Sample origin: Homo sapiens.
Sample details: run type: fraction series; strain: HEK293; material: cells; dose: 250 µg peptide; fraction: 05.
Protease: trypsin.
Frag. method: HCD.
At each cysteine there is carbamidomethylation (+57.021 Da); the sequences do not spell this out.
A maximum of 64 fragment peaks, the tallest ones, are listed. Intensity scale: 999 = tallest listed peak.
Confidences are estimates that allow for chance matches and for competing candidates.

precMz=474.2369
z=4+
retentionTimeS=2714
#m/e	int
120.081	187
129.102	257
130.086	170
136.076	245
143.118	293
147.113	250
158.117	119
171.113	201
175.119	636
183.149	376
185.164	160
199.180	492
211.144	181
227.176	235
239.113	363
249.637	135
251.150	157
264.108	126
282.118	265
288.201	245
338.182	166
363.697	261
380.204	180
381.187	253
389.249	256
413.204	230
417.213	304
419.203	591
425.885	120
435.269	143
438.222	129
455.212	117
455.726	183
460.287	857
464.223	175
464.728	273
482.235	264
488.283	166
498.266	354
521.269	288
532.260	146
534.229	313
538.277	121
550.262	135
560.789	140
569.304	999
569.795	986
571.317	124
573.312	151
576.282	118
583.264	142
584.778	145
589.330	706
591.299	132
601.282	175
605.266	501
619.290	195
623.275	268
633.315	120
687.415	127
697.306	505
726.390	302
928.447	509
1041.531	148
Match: [Carbamyl]-THVTHHPISDHEATLR, low, 50% or [Carbamyl]-THVTHHPLSDHEATLR, low, 50%
Marked peaks for the leading candidate: y1 at 175.119, PI-CO internal at 183.149, PI internal at 211.144, TH internal at 239.113, b2-H2O at 264.108, b2 at 282.118, y2 at 288.201, HVT internal at 338.182, y6²⁺ at 363.697, b3 at 381.187, y3 at 389.249, PISD internal at 413.204, y11³⁺ at 425.885, y15⁴⁺ at 438.222, y8-H2O²⁺ at 455.726, y4 at 460.287, b4-H2O at 464.223, y8²⁺ at 464.728, b4 at 482.235, y9²⁺ at 521.269, y14³⁺ at 538.277, PISDH internal at 550.262, y10-H2O²⁺ at 560.789, y10²⁺ at 569.795, y5-H2O at 571.317, b10²⁺ at 584.778, y5 at 589.330, a5 at 591.299, b5-H2O at 601.282, b5 at 619.290, y6 at 726.390, y8 at 928.447, y9 at 1041.531